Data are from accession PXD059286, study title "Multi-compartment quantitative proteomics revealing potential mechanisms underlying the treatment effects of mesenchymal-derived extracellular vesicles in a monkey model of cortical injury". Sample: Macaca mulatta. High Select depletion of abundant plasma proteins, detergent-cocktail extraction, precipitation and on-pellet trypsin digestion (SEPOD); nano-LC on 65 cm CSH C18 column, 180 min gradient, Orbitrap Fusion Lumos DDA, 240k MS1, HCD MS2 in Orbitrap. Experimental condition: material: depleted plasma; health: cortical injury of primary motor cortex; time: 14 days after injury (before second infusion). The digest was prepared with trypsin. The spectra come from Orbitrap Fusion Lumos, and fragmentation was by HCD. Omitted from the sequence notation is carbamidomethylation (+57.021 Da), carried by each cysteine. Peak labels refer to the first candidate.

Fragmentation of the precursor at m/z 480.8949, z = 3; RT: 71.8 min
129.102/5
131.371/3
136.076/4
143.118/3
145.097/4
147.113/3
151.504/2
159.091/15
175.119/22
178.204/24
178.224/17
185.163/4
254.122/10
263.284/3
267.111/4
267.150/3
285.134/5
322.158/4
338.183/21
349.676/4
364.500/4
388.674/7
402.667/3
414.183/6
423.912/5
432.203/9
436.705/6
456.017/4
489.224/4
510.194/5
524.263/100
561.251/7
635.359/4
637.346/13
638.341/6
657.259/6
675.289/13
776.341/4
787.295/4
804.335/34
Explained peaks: 175.12: y1+, 338.18: y2+, 524.26: y3+, 637.35: y4+, 432.20: b3+, 561.25: b4+, 675.29: b5+, 804.34: b6+, 402.67: b6++, 254.12: y3-NH3++, 787.30: b6-NH3+, 267.15: a2+, 776.34: a6+, 267.11: internal HE, 285.13: internal FH, 510.19: internal HENE, 136.08: imm. Y, 159.09: imm. W
Top hit: FFHENEIWYR
Estimated probability: 0.99
Mods: none | Elemental formula: C70H89N17O17 | Calculated mass: 1439.6622 Da | Mass error: +0.4 ppm | Cleavages seen: 7 of 9 | Measured neutral mass: 1439.663 Da